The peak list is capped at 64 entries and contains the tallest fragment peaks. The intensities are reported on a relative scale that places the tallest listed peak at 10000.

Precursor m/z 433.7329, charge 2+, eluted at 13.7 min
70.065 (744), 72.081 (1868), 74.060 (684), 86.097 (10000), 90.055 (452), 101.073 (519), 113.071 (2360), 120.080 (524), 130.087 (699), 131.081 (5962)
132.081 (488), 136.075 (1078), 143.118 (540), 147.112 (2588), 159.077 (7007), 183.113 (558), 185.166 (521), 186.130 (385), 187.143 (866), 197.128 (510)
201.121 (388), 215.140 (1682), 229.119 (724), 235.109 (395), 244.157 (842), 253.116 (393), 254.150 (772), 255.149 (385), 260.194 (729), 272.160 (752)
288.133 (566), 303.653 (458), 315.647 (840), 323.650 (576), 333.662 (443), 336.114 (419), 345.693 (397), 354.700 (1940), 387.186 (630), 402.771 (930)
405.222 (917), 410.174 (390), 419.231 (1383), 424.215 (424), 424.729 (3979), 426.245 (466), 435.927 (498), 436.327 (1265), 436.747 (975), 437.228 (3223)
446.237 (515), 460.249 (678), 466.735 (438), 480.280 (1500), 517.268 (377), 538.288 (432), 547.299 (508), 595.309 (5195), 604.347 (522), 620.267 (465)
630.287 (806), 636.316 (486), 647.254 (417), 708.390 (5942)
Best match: GTLDGYIK (98%)
Modifications: none | Formula: C39H63N9O13 | Calculated monoisotopic mass: 865.4545 Da | Precursor error: -3.8 ppm | Cleavages seen: 6 of 7 | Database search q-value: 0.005 | Species: Methylotuvimicrobium alcaliphilum | Precursor neutral mass: 865.451 Da
Identified fragments: 147.112 = y1, 260.194 = y2, 480.280 = y4, 595.309 = y5, 708.390 = y6, 354.700 = y6^2+, 405.222 = y7^2+, 159.077 = b2, 272.160 = b3, 387.186 = b4, 130.087 = y1-17, 345.693 = y6-18^2+, 254.150 = b3-18, 131.081 = a2, 424.729 = precursor-18^2+, 187.143 = int. TL-28, 197.128 = int. TL-18, 201.121 = int. LD-28, 215.140 = int. TL, 229.119 = int. LD, 74.060 = immonium T, 86.097 = immonium L/I, 136.075 = immonium Y

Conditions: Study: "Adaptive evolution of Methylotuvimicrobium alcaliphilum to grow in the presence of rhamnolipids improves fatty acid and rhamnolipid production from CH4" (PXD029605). Sample origin: Methylotuvimicrobium alcaliphilum 20Z. The sample: material: cells; medium: Pi medium with methane. Digestion of the proteins employed trypsin. Note that the instrument was 6550 iFunnel Q-TOF LC/MS.